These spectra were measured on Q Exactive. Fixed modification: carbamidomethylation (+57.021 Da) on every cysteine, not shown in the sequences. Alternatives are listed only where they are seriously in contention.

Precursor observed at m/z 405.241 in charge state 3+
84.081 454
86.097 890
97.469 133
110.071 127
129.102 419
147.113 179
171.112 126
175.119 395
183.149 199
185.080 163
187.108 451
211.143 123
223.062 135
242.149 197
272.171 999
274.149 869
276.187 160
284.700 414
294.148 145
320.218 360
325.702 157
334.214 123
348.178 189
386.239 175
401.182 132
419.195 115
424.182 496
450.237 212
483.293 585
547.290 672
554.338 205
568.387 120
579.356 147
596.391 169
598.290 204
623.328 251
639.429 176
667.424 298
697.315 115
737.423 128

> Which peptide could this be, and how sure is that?
KRPTLAPGVM[Oxidation]K, near certain

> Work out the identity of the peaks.
84.08: imm. K-NH3
86.10: imm. L/I
129.10: y1-H2O
147.11: y1
242.15: y5-CH4SO²⁺
274.15: y5²⁺
294.15: y2
325.70: b6-NH3²⁺
334.21: b6²⁺
386.24: y4-CH4SO
401.18: internal PGVM[Oxidation]
450.24: y4
483.29: y5-CH4SO
547.29: y5
568.39: a5
579.36: b5-NH3
596.39: b5
639.43: a6
667.42: b6

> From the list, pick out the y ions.
y1, y2, y4 and y5.